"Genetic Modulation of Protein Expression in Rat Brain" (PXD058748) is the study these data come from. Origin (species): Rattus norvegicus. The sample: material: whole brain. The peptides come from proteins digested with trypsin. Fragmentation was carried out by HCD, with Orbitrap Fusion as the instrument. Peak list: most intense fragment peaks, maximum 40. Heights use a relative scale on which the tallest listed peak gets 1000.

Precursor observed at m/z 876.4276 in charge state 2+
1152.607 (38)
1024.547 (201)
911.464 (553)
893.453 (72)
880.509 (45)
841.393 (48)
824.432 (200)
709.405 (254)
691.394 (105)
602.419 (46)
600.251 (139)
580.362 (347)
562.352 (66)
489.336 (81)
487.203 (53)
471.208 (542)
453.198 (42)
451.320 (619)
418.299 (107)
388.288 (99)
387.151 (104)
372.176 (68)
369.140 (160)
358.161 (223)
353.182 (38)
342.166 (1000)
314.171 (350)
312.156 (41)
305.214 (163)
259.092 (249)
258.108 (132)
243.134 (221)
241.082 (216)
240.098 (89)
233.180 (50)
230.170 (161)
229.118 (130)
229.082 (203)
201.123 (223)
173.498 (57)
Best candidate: [Acetyl]-ADLEEQLSDEEK[TMTpro] [0.99]
PTMs: acetylation on the N-terminus and a TMTpro tag on K12; Formula: C67[13C]7H119N15[15N]2O31; Monoisotopic mass: 1750.8433 Da; Error: -1.5 ppm; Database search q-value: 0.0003; Source protein: F-actin-capping protein subunit alpha-2 (Capza2, Q3T1K5); Location: 2-13; Protein's organism: Rattus norvegicus; Precursor neutral mass: 1750.841 Da
Peaks accounted for: int(LS) = 201.123, b2 = 229.082, int(DL) = 229.118, int(EQ-H2O) = 240.098, int(EE-H2O) = 241.082, int(LE) = 243.134, int(EQ) = 258.108, int(EE) = 259.092, cleaved tag = 305.214, a3 = 314.171, b3 = 342.166, int(DLE) = 358.161, int(EEQ-H2O) = 369.140, int(LEE) = 372.176, int(EEQ) = 387.151, y1 = 451.320, b4-H2O = 453.198, b4 = 471.208, int(DLEE) = 487.203, y2-H2O = 562.352, y2 = 580.362, b5 = 600.251, y3-H2O = 691.394, y3 = 709.405, y4 = 824.432, b7 = 841.393, y5-H2O = 893.453, y5 = 911.464, y6 = 1024.547, y7 = 1152.607